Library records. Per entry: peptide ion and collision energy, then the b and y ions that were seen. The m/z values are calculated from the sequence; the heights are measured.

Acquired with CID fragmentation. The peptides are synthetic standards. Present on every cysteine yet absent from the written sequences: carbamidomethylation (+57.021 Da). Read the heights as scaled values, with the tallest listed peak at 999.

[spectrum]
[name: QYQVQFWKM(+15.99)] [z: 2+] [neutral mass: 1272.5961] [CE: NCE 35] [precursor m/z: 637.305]
# m/z  I  annotation
292.129  144  b2
294.148  780  y2
314.152  9  y4(2+)
378.181  7  y5(2+)
420.188  188  b3
480.228  849  y3
491.744  162  y7(2+)
519.256  187  b4
554.782  242  b8(2+)
573.276  263  y8(2+)
627.296  943  y4
647.315  73  b5
755.354  999  y5
794.383  207  b6
854.423  452  y6
980.462  361  b7
982.482  337  y7
1108.557  355  b8
1145.545  32  y8

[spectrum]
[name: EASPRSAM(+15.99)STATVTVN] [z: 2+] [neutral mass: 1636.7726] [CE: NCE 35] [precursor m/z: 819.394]
# m/z  I  annotation
232.129  8  y2
288.119  4  b3
333.177  200  y3
385.172  7  b4
432.245  44  y4
517.732  2  b10(2+)
533.293  68  y5
541.273  43  b5
553.251  35  b11(2+)
603.775  120  b12(2+)
604.330  120  y6
627.311  26  y12(2+)
628.305  19  b6
653.309  247  b13(2+)
675.838  160  y13(2+)
699.342  61  b7
703.833  457  b14(2+)
705.378  49  y7
719.354  121  y14(2+)
753.367  345  b15(2+)
792.410  92  y8
846.377  72  b8
933.409  52  b9
939.445  28  y9
1010.482  8  y10
1034.457  115  b10
1097.514  28  y11
1105.494  248  b11
1206.542  162  b12
1253.615  2  y12
1305.610  999  b13
1350.668  14  y13
1406.658  112  b14
1437.700  3  y14
1505.726  4  b15

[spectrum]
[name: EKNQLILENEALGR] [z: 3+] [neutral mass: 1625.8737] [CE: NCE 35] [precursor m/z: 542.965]
# m/z  I  annotation
173.116  9  y3(2+)
175.119  48  y1
208.634  13  y4(2+)
232.140  405  y2
258.145  16  b2
273.156  8  y5(2+)
307.169  31  b5(2+)
330.177  147  y6(2+)
345.224  467  y3
363.711  189  b6(2+)
372.188  16  b3
394.698  256  y7(2+)
416.262  822  y4
420.253  169  b7(2+)
451.241  999  y8(2+)
484.774  316  b8(2+)
500.246  106  b4
507.783  283  y9(2+)
545.304  7  y5
564.325  79  y10(2+)
606.317  611  b10(2+)
613.330  161  b5
628.354  45  y11(2+)
641.836  188  b11(2+)
659.347  593  y6
685.375  125  y12(2+)
698.378  340  b12(2+)
726.414  471  b6
749.423  137  y13(2+)
788.390  355  y7
839.499  135  b7
901.474  329  y8
968.541  68  b8
1014.558  34  y9
1082.584  12  b9
1127.642  3  y10
1211.627  1  b10

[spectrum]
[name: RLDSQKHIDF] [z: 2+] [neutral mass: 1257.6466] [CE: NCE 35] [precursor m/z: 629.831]
# m/z  I  annotation
270.192  13  b2
281.113  12  y2
330.179  1  y5(2+)
385.219  144  b3
394.197  14  y3
394.208  14  y6(2+)
433.236  61  b7(2+)
472.251  15  b4
489.778  999  b8(2+)
495.238  5  y8(2+)
531.256  231  y4
547.291  934  b9(2+)
551.780  12  y9(2+)
600.310  73  b5
659.351  21  y5
728.405  472  b6
787.410  3  y6
865.464  90  b7
874.442  109  y7
978.548  8  b8
989.469  8  y8
1093.575  1  b9
1102.553  7  y9

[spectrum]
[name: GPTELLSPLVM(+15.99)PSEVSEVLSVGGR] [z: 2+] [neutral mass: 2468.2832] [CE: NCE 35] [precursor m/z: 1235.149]
# m/z  I  annotation
385.172  10  b4
388.230  21  y4
475.262  87  y5
498.256  25  b5
588.346  87  y6
609.820  4  y12(2+)
611.340  93  b6
658.346  12  y13(2+)
687.415  67  y7
698.372  158  b7
781.398  15  y15(2+)
795.425  18  b8
816.457  38  y8
837.940  3  y16(2+)
886.467  106  y17(2+)
903.489  133  y9
908.509  50  b9
929.983  74  y18(2+)
986.525  26  y19(2+)
1002.558  92  y10
1007.577  221  b10
1043.067  20  y20(2+)
1107.588  16  y21(2+)
1131.600  47  y11
1154.613  346  b11
1218.632  46  y12
1251.665  10  b12
1315.685  988  y13
1338.697  18  b13
1462.721  607  y14
1467.740  32  b14
1561.789  150  y15
1566.808  39  b15
1653.840  17  b16
1674.873  38  y16
1771.926  999  y17
1782.883  27  b17
1858.958  386  y18
1881.951  36  b18
1972.042  51  y19
1995.036  58  b19

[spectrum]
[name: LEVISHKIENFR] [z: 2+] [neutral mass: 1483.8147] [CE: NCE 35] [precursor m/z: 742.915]
# m/z  I  annotation
243.134  239  b2
322.187  77  y2
340.192  174  b6(2+)
342.202  241  b3
404.240  56  b7(2+)
436.230  229  y3
455.286  75  b4
472.259  178  y7(2+)
515.775  406  y8(2+)
525.303  114  b9(2+)
542.318  131  b5
565.273  341  y4
572.317  263  y9(2+)
582.325  239  b10(2+)
621.851  999  y10(2+)
678.357  730  y5
679.377  355  b6
686.373  638  y11(2+)
806.452  567  y6
807.472  438  b7
920.556  84  b8
943.511  564  y7
1030.543  933  y8
1049.599  164  b9
1143.627  225  y9
1163.642  40  b10
1242.695  107  y10
1310.710  54  b11
1371.738  4  y11

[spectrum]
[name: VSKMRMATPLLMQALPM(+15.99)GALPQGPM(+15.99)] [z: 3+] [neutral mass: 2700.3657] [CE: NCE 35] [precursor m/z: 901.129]
# m/z  I  annotation
263.106  36  y2
301.676  1  b5(2+)
315.203  1  b3
320.127  81  y3
367.196  1  b6(2+)
402.715  2  b7(2+)
446.243  6  b4
448.186  9  y4
453.238  15  b8(2+)
501.765  5  b9(2+)
545.239  328  y5
558.307  35  b10(2+)
602.344  10  b5
614.849  142  b11(2+)
658.323  69  y6
680.369  177  b12(2+)
729.360  9  y7
733.385  13  b6
744.398  136  b13(2+)
779.917  247  b14(2+)
786.381  35  y8
804.422  51  b7
836.459  708  b15(2+)
884.985  8  b16(2+)
905.470  20  b8
933.417  5  y9
958.503  35  b17(2+)
987.014  19  b18(2+)
1002.522  4  b9
1022.532  145  b19(2+)
1030.470  461  y10
1079.074  999  b20(2+)
1115.606  12  b10
1127.601  33  b21(2+)
1128.572  16  y21(2+)
1143.554  80  y11
1191.630  529  b22(2+)
1194.092  23  y22(2+)
1214.591  49  y12
1220.141  453  b23(2+)
1228.690  35  b11
1268.667  3  b24(2+)
1301.656  5  y24(2+)
1342.649  75  y13
1359.731  8  b12
1473.690  50  y14
1487.790  5  b13
1558.827  6  b14
1586.774  11  y15
1671.911  11  b15
1768.964  1  b16
1796.911  6  y17

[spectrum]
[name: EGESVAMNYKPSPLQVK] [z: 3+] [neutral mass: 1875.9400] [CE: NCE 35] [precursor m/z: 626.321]
# m/z  I  annotation
187.071  2  b2
244.166  10  y4(2+)
246.181  2  y2
292.692  4  y5(2+)
316.114  9  b3
336.208  1  y6(2+)
374.240  2  y3
384.734  126  y7(2+)
403.146  4  b4
448.782  40  y8(2+)
487.324  3  y4
502.214  12  b5
530.313  41  y9(2+)
555.250  128  b10(2+)
573.251  10  b6
584.377  34  y5
587.335  150  y10(2+)
647.293  2  b12(2+)
652.855  194  y11(2+)
671.409  9  y6
688.374  999  y12(2+)
704.292  4  b7
737.908  171  y13(2+)
752.361  3  b14(2+)
768.461  182  y7
781.424  211  y14(2+)
816.390  2  b15(2+)
818.335  8  b8
845.945  43  y15(2+)
865.925  7  b16(2+)
874.456  15  y16(2+)
896.556  3  y8
981.398  5  b9
1059.620  1  y9
1109.493  2  b10

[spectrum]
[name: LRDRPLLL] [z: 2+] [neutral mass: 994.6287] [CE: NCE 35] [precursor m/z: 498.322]
# m/z  I  annotation
245.186  42  y2
270.192  53  b2
271.164  28  b4(2+)
306.216  2  y5(2+)
319.690  11  b5(2+)
358.270  4  y3
363.729  9  y6(2+)
376.232  53  b6(2+)
385.219  279  b3
432.774  130  b7(2+)
441.780  999  y7(2+)
455.323  51  y4
541.320  73  b4
611.424  193  y5
638.373  5  b5
726.451  154  y6
751.457  6  b6
864.541  4  b7
882.552  3  y7

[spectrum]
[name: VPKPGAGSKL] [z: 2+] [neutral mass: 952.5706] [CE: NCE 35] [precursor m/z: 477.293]
# m/z  I  annotation
197.128  89  b2
260.197  21  y2
266.658  4  y6(2+)
275.671  1  b6(2+)
315.184  4  y7(2+)
325.223  187  b3
347.229  11  y3
347.698  6  b8(2+)
379.232  401  y8(2+)
404.250  25  y4
411.745  490  b9(2+)
422.276  10  b4
427.758  999  y9(2+)
532.309  27  y6
550.335  25  b6
607.356  16  b7
629.362  629  y7
694.388  60  b8
757.457  156  y8
822.483  20  b9
854.509  68  y9

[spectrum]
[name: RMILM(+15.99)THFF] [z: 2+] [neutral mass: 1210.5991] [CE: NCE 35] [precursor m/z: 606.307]
# m/z  I  annotation
276.134  1  y4(2+)
288.149  28  b2
313.155  653  y2
331.180  1  b5(2+)
401.233  5  b3
406.194  9  y6(2+)
450.214  93  y3
450.233  93  b7(2+)
523.767  759  b8(2+)
528.256  22  y8(2+)
551.261  13  y4
661.352  2  b5
698.297  4  y5
762.400  6  b6
811.381  20  y6
899.459  999  b7
924.465  65  y7
1046.527  284  b8
1055.505  1  y8

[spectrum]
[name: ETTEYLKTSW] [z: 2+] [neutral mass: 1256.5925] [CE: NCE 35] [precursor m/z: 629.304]
# m/z  I  annotation
205.097  243  y1
231.098  72  b2
292.129  162  y2
332.145  18  b3
393.177  112  y3
399.213  10  y6(2+)
433.219  7  b7(2+)
461.188  64  b4
463.735  10  y7(2+)
483.743  14  b8(2+)
514.258  139  y8(2+)
521.272  999  y4
527.259  55  b9(2+)
564.782  24  y9(2+)
624.251  1  b5
634.356  186  y5
737.335  147  b6
797.419  567  y6
865.430  69  b7
926.462  120  y7
966.478  102  b8
1027.510  183  y8
1053.510  280  b9
1128.557  8  y9